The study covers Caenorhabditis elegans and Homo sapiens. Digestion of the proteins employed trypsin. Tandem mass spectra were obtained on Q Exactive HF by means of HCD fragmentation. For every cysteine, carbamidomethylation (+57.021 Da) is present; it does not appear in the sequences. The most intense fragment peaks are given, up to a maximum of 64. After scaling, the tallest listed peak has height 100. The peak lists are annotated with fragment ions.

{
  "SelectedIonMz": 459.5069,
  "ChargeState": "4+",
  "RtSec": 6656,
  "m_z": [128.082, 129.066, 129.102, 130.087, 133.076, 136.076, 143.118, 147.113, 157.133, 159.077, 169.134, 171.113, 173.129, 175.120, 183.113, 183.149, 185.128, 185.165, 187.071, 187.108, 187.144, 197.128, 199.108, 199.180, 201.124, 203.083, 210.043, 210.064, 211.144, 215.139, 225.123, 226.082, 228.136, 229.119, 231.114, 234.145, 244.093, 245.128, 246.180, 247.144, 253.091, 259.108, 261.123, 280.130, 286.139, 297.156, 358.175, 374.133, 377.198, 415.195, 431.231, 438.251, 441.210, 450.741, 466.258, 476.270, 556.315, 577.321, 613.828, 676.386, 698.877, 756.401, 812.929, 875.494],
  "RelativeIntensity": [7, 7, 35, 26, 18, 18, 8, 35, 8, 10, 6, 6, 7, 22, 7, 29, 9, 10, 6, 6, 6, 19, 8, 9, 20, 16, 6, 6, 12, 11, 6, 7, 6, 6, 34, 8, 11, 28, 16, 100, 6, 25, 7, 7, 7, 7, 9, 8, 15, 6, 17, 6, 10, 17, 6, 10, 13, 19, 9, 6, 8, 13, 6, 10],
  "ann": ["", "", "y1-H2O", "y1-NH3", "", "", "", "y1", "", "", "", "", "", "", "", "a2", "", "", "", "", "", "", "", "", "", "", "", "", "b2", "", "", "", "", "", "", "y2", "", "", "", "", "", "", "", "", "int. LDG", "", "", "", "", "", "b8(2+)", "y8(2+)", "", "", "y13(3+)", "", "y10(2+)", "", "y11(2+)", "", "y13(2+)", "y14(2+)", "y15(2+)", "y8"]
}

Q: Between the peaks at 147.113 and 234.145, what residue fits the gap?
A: For a gap of 87.032, the match is serine (S), with residue mass 87.032.

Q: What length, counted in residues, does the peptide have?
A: Residues: 17.

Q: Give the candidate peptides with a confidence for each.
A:
1) LPLDGIDHVSIRGDLSK	99%

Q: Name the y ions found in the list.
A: y1, y2, y8, y10, y11, y13, y14 and y15.

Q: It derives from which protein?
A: Galectin (lec-5, G5EFI4, Caenorhabditis elegans), residues 155 to 171.